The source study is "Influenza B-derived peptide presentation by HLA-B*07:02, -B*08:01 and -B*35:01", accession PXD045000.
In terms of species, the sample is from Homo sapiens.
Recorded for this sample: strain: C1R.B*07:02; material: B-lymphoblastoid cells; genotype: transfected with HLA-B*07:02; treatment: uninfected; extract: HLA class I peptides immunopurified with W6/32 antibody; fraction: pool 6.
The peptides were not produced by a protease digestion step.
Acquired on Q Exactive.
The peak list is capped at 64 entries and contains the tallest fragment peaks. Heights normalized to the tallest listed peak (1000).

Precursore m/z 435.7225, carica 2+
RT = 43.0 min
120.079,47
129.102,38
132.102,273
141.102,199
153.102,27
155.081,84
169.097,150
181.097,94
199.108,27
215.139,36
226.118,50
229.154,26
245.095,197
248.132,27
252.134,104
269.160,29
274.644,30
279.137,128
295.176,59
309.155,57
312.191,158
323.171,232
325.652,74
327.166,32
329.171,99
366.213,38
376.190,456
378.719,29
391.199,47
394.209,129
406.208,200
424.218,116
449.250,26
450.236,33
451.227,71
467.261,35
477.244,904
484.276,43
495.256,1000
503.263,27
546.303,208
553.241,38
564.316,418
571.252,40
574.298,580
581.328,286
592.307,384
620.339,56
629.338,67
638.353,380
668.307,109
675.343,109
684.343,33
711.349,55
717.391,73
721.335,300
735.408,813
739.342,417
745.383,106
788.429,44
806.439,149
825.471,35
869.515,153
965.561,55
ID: APGPATPM(ox)L (0.99)
Modified residues: oxidation on M8
Elemental formula: C38H63N9O12S
Calculated monoisotopic mass: 869.4317 Da
Mass error: -1.4 ppm
Cleavages seen: 7 of 8
Observed mass: 869.430 Da
Order taken from the database: A1-P2
Identified fragments: y1+ (132.102); a2+ (141.102); int. PG (155.081); b2+ (169.097); int. TP-H2O (181.097); int. TP (199.108); y2-CH4SO+ (215.139); b3+ (226.118); int. PM(ox) (245.095); int. PGP (252.134); y2+ (279.137); a4+ (295.176); y3-CH4SO+ (312.191); b4+ (323.171); int. GPAT (327.166); a5+ (366.213); y3+ (376.190); b5+ (394.209); int. PGPAT (424.218); a6+ (467.261); y5-CH4SO+ (484.276); b6+ (495.256); a7+ (564.316); b7-H2O+ (574.298); y6-CH4SO+ (581.328); b7+ (592.307); y7-CH4SO+ (638.353); b8-CH4SO+ (675.343); y7-H2O+ (684.343); a8+ (711.349); b8-H2O+ (721.335); y8-CH4SO+ (735.408); b8+ (739.342)